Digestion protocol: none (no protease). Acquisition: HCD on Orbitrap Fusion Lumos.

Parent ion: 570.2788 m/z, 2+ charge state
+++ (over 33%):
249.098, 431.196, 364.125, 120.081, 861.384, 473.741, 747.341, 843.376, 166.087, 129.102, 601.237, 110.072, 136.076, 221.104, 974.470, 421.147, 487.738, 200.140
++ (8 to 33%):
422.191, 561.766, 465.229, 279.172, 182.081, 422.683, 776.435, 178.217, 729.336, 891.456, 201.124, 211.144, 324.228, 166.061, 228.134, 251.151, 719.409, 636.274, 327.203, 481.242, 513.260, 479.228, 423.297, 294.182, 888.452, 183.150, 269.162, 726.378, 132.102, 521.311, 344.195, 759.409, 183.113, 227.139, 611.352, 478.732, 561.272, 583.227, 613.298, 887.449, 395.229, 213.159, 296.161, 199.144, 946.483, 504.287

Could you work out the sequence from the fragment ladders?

Precursor (2+) at m/z 570.2788: neutral mass 1138.543 Da.

y series, read from the C-terminus, beginning at water plus a proton (19.018):
y1 166.087: +147.069 = F
y2 279.172: +113.085 = L/I
y4 521.311: +242.139 = a gap consistent with E + L/I, or K + N
y6 719.409: +198.098 = a gap consistent with P + T
y7 776.435: +57.026 = G
y8 891.456: +115.021 = D
Step from the final y ion to the whole peptide (MH+): 248.09 = a gap consistent with M(+15.99) + T

b-ion series, N-terminus onward, starting at 1.007 (a proton):
b2 249.098: +248.091 = a gap consistent with M(+15.99) + T
b3 364.125: +115.027 = D
b4 421.147: +57.022 = G
b? 747.341: +326.194 = a stretch that the mass alone does not identify
b? 861.384: +114.043 = N
b? 974.470: +113.086 = L/I
MH+ - H2O - last b ion: 147.07 = F

b 747.341 plus y 521.311 differs from the neutral mass plus two protons by 128.09 = K

Putting the steps together: [248.091 Da]DG[198.098 Da]KNLF. This is not a full sequence. Any L could be I.

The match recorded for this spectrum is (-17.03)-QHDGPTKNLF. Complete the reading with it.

248.091 Da is (-17.03)-QH, whose residues add up to 248.091.
198.098 Da is PT, whose residues add up to 198.100.
Total: 1138.541 Da calculated, 1138.543 Da from the precursor.

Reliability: 0.99
Ion assignments: 166.087 -> y1 | 279.172 -> y2 | 521.311 -> y4 | 719.409 -> y6 | 776.435 -> y7 | 891.456 -> y8 | 249.098 -> b2 | 364.125 -> b3 | 421.147 -> b4 | 747.341 -> b7 | 861.384 -> b8 | 431.196 -> b8^2 | 974.470 -> b9 | 487.738 -> b9^2 | 504.287 -> y4-NH3 | 759.409 -> y7-NH3 | 601.237 -> b6-H2O | 729.336 -> b7-H2O | 843.376 -> b8-H2O | 422.191 -> b8-H2O^2 | 422.683 -> b8-NH3^2 | 478.732 -> b9-H2O^2 | 479.228 -> b9-NH3^2 | 221.104 -> a2 | 561.272 -> p-H2O^2 | 561.766 -> p-NH3^2 | 200.140 -> int(NL-CO) | 228.134 -> int(NL) | 327.203 -> int(PTK) | 344.195 -> int(TKN) | 110.072 -> H immonium | 120.081 -> F immonium